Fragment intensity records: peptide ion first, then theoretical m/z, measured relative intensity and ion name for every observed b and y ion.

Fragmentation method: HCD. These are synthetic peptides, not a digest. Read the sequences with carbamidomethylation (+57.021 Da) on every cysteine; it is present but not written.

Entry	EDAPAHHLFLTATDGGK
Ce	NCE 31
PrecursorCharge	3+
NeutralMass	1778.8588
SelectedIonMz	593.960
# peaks
649.315[100] y7
732.883[84] y14++
762.399[57] y8
261.156[53] y3
909.468[47] y9
548.267[43] y6
245.077[37] b2
477.230[34] y5
768.402[33] y15++
648.838[21] y12++
1022.552[21] y10
825.915[19] y16++
1159.611[17] y11
376.183[15] y4
580.309[13] y11++
684.357[13] y13++
509.741[9] b9++
436.206[9] b8++
758.322[8] b7
147.113[8] y1
204.134[7] y2
871.406[6] b8
1018.474[6] b9
566.283[6] b10++
325.161[5] y7++
316.114[5] b3
379.664[2] b7++
621.263[2] b6

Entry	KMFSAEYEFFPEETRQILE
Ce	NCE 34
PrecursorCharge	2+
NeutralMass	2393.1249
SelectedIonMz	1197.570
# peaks
1114.574[100] y9
1261.642[31] y10
759.436[28] y6
694.323[22] b6
1408.711[21] y11
407.211[18] b3
857.386[18] b7
565.280[17] b5
986.429[15] b8
1133.497[15] b9
1133.522[15] y18++
888.479[12] y7
1280.566[11] b10
1068.002[10] y17++
260.143[10] b2
494.243[8] b4
1537.753[7] y12
1067.501[7] b17++
658.388[5] y5
1010.959[5] b16++
1017.521[5] y8
261.145[4] y2
1124.043[3] b18++
946.930[3] b15++
1700.817[2] y13
148.060[1] y1

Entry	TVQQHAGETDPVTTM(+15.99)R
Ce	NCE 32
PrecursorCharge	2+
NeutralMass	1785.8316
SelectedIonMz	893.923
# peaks
720.371[100] y6
1122.510[56] y10
1067.475[49] b10
1193.547[45] y11
665.337[41] b6
665.806[39] y12++
594.299[37] b5
1330.606[25] y12
329.182[20] b3
936.445[19] y8
851.401[16] b8
457.241[16] b4
793.865[14] y14++
201.123[12] b2
835.398[11] y7
175.119[9] y1
843.399[6] y15++
524.250[6] y4
1458.664[6] y13
1065.488[5] y9

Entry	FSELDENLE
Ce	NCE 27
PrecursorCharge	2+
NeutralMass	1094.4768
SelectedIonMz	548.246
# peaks
148.060[100] y1
835.347[27] b7
261.145[23] y2
364.150[15] b3
948.431[15] b8
592.261[12] b5
721.304[11] b6

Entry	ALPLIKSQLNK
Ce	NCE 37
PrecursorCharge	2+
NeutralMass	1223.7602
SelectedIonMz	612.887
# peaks
520.827[100] y9++
830.509[79] y7
717.425[71] y6
589.330[56] y5
1040.646[43] y9
943.594[30] y8
261.156[25] y2
147.113[19] y1
185.128[17] b2
472.300[14] y8++
282.181[14] b3
374.240[10] y3
415.758[8] y7++
395.265[7] b4
502.298[7] y4
577.369[4] y10++
359.216[3] y6++
723.476[1] b7

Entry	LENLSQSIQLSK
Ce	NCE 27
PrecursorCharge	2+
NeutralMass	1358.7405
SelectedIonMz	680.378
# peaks
890.494[100] y8
357.177[54] b3
1117.621[41] y10
243.134[37] b2
675.404[28] y6
803.462[25] y7
1003.578[21] y9
234.145[19] y2
475.287[17] y4
347.229[15] y3
470.261[12] b4
588.372[8] y5
147.113[7] y1
559.314[7] y10++
1246.664[5] y11
557.293[5] b5
1013.526[5] b9
685.352[3] b6
772.384[3] b7
623.836[3] y11++
1126.610[2] b10
885.468[2] b8
502.293[1] y9++
1213.642[1] b11
445.751[1] y8++
402.235[1] y7++

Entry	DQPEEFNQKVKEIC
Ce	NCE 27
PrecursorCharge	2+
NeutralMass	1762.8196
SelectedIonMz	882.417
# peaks
760.874[100] y12++
244.093[24] b2
736.854[17] b12++
1520.741[15] y12
179.048[14] y1
793.396[14] b13++
549.270[13] y4
292.133[12] y2
824.904[7] y13++
1215.564[7] b10
1018.535[7] y8
1165.603[7] y9
648.339[6] y5
1343.659[6] b11
776.433[5] y6
1294.646[4] y10
647.827[4] y10++
599.231[3] b5
1472.702[3] b12
421.175[3] y3
904.492[2] y7
1423.689[2] y11
470.188[2] b4
746.299[2] b6
988.401[2] b8
712.348[2] y11++
1585.786[1] b13
341.146[1] b3
860.342[1] b7
583.305[1] y9++

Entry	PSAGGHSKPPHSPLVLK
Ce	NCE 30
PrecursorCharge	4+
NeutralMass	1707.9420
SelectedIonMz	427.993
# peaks
147.113[100] y1
260.197[36] y2
185.092[31] b2
569.402[30] y5
254.119[20] b6++
285.205[19] y5++
494.303[18] y9++
656.434[17] y6
570.781[15] b12++
397.250[12] y7++
413.207[12] b13+++
359.265[12] y3
485.281[12] y14+++
380.856[11] b12+++
537.970[10] y16+++
675.849[10] b14++
450.902[10] b14+++
447.266[9] y12+++
527.265[9] b11++
351.846[9] b11+++
445.777[8] y8++
361.683[8] b8++
725.383[7] b15++
508.960[7] y15+++
472.349[6] y4
297.635[6] b7++
256.129[6] b3
370.172[4] b5